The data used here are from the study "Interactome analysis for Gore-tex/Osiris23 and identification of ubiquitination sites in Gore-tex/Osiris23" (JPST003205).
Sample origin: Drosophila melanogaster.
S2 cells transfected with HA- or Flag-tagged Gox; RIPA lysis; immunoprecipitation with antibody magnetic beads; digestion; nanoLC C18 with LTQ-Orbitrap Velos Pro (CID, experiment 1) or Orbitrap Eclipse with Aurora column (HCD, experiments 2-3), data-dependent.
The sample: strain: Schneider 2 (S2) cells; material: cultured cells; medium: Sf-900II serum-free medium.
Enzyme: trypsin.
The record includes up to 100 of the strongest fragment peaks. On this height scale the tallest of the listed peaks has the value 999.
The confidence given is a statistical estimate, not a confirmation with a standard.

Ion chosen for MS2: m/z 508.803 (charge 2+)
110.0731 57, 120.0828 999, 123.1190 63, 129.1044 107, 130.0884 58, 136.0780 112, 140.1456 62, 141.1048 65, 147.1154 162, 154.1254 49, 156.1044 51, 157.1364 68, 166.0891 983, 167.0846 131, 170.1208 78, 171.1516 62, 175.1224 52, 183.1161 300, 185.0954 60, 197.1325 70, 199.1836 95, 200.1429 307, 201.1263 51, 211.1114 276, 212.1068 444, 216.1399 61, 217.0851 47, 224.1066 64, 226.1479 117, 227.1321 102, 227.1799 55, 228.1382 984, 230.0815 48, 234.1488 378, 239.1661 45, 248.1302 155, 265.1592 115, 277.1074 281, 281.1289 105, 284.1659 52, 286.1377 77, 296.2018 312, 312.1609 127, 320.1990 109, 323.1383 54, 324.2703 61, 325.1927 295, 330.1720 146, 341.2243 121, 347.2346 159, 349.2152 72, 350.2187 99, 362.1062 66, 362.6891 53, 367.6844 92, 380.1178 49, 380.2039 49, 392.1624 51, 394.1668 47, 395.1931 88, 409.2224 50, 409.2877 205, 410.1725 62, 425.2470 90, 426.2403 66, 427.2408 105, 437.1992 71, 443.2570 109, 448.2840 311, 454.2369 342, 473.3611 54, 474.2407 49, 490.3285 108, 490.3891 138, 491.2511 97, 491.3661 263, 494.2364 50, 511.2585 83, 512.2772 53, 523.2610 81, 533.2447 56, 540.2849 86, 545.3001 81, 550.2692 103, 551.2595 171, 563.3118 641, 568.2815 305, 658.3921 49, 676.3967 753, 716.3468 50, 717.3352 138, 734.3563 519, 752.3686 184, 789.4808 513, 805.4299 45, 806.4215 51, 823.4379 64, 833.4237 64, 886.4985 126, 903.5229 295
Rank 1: LNIIDTLSK (confident, 99%)
Modifications: none
Chemical formula: C45H81N11O15
Monoisotopic mass: 1015.5914 Da
Cleavages seen: 8 of 8
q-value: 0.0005
Protein: 26S proteasome non-ATPase regulatory subunit 2 (Rpn1, Q9VW54)
Taxon: Drosophila melanogaster
Measured neutral mass: 1015.591 Da
Annotation: 129.1044 is y1-18; 130.0884 is y1-17; 147.1154 is y1; 200.1429 is a2; 211.1114 is b2-17; 216.1399 is y2-18; 228.1382 is b2; 234.1488 is y2; 312.1609 is internal IDT-18; 330.1720 is internal IDT; 341.2243 is b3; 347.2346 is y3; 443.2570 is internal IIDT; 448.2840 is y4; 545.3001 is y5-18; 563.3118 is y5; 658.3921 is y6-18; 676.3967 is y6; 789.4808 is y7; 886.4985 is y8-17; 903.5229 is y8